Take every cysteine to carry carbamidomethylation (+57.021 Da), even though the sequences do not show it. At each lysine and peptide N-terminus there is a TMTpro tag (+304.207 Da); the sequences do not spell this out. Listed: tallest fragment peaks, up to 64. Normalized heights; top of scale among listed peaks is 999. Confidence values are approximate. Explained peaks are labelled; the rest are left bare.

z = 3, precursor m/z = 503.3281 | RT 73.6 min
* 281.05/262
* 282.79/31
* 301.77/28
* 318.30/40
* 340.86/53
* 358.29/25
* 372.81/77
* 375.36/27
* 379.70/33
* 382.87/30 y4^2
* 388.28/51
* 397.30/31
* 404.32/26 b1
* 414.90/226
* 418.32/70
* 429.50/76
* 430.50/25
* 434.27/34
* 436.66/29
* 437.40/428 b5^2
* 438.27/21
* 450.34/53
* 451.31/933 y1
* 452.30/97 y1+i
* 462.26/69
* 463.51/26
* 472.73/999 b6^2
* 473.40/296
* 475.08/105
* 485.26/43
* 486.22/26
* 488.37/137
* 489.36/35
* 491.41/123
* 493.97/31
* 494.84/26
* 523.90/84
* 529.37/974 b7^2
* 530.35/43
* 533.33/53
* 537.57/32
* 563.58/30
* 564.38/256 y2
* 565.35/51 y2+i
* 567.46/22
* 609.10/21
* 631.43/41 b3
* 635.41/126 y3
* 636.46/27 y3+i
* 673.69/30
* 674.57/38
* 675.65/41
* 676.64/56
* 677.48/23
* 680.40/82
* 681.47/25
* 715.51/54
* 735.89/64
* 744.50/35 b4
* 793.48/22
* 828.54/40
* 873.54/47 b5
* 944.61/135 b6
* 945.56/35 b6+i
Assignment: VLNLEALK, probability 80%; LAALAEALK, probability 10%
The evidence is split between these peptides.

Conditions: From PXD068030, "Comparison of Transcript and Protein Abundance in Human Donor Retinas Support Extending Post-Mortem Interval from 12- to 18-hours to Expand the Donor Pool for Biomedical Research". The origin of the sample is Homo sapiens. Experimental condition: material: retina (macular punch inferior to fovea); mixed in multiplex: post-mortem interval 12 h and 18 h, 7 donors; fraction: high pH fraction 33% acetonitrile. Proteins were cut into peptides with trypsin. How were the spectra acquired? On Orbitrap Eclipse, using CID. Fragments were measured at unit resolution, so match them within 0.5 m/z.